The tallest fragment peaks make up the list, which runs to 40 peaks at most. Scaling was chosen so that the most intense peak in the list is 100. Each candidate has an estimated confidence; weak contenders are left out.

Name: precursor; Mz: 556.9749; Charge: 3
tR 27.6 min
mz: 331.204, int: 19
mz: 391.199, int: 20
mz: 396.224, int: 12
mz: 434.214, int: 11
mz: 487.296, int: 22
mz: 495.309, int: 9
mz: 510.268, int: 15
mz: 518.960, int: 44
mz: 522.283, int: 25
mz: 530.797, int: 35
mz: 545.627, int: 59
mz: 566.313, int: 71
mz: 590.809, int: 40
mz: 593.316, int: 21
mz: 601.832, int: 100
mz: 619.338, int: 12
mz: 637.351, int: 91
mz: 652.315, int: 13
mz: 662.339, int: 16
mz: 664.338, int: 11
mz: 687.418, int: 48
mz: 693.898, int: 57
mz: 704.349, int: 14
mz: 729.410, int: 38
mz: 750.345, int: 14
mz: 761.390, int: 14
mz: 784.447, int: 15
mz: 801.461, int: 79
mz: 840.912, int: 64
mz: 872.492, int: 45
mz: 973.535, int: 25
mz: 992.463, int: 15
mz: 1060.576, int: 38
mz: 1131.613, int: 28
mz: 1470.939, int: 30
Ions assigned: 331.20 y3 +PSK, 487.30 y4 +R, 687.42 y6 +SI, 801.46 y7 +N, 872.49 y8 +A, 973.54 y9 +T, 1060.58 y10 +S, 530.80 y10^2, 1131.61 y11 +A, 566.31 y11^2, 601.83 y12^2 +A, 637.35 y13^2 +A, 693.90 y14^2 +L, 729.41 y15^2 +A, 518.96 y16^3 +P, 396.22 b4, 784.45 y7-NH3, 522.28 y10-NH3^2, 593.32 y12-NH3^2
Candidate peptides:
* NPALAAASTANSIRPSK, 99%
Molecular formula: C70H121N23O24 | Theoretical neutral mass: 1667.8955 Da | Error: +4.4 ppm | Neutral mass: 1667.903 Da | Order not fixed by the main ion series: S12-I13, P15-K17

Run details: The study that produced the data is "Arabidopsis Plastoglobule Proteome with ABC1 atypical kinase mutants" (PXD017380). The sample analysed here came from Arabidopsis thaliana. The sample: strain: Col-0; time: 2.5 weeks growth; medium: soil, 16 hour photoperiod. The peptides come from proteins digested with trypsin. Which instrument? Q Exactive.